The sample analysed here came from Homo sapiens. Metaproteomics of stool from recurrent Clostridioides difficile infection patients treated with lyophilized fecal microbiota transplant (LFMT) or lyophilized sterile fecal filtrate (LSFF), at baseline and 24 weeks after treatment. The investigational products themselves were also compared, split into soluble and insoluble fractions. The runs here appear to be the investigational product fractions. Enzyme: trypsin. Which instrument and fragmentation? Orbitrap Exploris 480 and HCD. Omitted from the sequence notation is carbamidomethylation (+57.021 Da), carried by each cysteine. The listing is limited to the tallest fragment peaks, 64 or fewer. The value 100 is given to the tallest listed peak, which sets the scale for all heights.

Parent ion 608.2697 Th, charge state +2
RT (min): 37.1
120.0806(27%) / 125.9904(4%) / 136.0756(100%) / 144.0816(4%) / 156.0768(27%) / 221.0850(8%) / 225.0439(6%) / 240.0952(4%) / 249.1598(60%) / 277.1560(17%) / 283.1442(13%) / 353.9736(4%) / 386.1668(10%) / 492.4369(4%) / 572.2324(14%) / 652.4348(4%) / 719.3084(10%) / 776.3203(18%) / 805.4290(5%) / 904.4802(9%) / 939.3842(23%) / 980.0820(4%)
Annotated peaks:
| m/z | ion |
|---|---|
| 156.0768 | y1 +H |
| 386.1668 | y3 +TE |
| 572.2324 | y5 +GE |
| 776.3203 | y7 +GF |
| 939.3842 | y8 +Y |
| 277.1560 | b2 +YL |
| 249.1598 | a2 |
| 120.0806 | imm. F |
| 136.0756 | imm. Y |
Best hit: YLYGFGETEH (possible, 50%) or YIYGFGETEH (possible, 50%)
Mass alone cannot separate the I and L versions.
Neutral mass: 1214.525 Da